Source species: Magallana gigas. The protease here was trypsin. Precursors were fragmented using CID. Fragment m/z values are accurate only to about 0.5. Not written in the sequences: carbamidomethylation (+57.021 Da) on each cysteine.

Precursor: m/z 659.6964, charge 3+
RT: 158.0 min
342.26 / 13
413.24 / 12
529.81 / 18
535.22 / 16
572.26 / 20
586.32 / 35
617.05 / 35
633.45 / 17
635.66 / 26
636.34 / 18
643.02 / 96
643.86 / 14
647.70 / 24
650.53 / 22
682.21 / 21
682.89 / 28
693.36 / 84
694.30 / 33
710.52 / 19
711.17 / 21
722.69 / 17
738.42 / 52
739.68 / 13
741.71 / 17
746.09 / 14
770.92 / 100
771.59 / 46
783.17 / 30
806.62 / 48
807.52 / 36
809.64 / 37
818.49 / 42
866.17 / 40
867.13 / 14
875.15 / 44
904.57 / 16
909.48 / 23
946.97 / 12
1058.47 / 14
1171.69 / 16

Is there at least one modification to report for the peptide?
Yes, the peptide is modified: oxidation on M10.

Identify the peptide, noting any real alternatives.
1) DLLASGILQM[+15.9949]ILGTGISMK (0.99)

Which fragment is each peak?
{"643.02": "b12(2+)", "693.36": "y7", "806.62": "y8", "875.15": "y17(2+)", "818.49": "y16(2+)", "586.32": "b11(2+)", "694.30": "y7+i", "783.17": "y15(2+)", "711.17": "y13(2+)", "636.34": "y6", "529.81": "b10(2+)", "741.71": "b15-H2O(2+)", "535.22": "y5", "1171.69": "b11", "1058.47": "b10", "342.26": "b3", "739.68": "y14(2+)", "413.24": "b4"}

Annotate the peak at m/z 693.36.
The annotation at m/z 693.36 is y7, which stands for the last 7 residues (GTGISMK), charge 1+.

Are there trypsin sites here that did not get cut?
Zero missed sites.

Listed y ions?
y5, y6, y7, y8, y13, y14, y15, y16 and y17.

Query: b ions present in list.
b3, b4, b10, b11 and b12.